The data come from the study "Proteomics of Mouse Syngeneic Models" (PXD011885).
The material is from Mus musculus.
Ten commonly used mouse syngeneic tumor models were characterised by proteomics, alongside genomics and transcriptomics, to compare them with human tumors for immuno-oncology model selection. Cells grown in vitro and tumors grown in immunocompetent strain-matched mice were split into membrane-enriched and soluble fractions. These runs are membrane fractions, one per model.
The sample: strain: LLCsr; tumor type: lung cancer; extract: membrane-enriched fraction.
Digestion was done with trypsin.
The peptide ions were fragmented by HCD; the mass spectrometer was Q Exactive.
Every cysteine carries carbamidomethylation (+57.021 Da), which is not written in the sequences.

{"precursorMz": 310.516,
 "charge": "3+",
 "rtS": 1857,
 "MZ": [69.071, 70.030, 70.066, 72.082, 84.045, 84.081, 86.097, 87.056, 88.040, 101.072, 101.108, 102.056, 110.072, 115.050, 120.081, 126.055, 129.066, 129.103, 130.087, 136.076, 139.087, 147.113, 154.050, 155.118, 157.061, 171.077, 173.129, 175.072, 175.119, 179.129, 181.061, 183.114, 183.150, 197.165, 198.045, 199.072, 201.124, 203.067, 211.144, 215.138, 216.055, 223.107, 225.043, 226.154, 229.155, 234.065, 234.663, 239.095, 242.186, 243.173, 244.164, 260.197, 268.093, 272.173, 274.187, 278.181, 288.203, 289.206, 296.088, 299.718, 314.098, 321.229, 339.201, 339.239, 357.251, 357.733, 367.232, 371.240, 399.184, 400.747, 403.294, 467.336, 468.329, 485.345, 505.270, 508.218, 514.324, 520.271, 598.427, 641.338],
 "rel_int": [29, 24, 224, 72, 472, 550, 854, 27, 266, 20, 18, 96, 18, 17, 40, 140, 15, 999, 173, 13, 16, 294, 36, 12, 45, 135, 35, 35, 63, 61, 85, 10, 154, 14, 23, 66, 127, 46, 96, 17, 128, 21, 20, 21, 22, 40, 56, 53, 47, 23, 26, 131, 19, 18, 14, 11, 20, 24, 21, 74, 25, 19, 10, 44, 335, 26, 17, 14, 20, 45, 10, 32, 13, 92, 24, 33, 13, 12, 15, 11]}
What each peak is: 129.103 is y1-H2O, 86.097 is Imm-L/I, 84.081 is Imm-K-NH3, 84.045 is Imm-E-H2O, 357.251 is y3, 147.113 is y1, 88.040 is Imm-D, 70.066 is Imm-P, 130.087 is y1-NH3, 260.197 is y2, 102.056 is a1, 485.345 is y4, 299.718 is y5(2+), 199.072 is b2-H2O, 179.129 is y3(2+), 234.663 is y4-NH3(2+), 242.186 is y2-H2O, 400.747 is y7(2+), 339.239 is y3-H2O, 467.336 is y4-H2O, 314.098 is b3-H2O, 243.173 is y4(2+), 101.108 is Imm-K, 598.427 is y5
Best candidate: ESDIKPLK
Confidence: very strong, 99%
Alternatives: none in contention
Calculated monoisotopic mass: 928.5229 Da | Protein match: Delta(14)-sterol reductase LBR (Lbr, Q3U9G9) | Position in protein: 51-58 | Protein's organism: Mus musculus | Measured neutral mass: 928.526 Da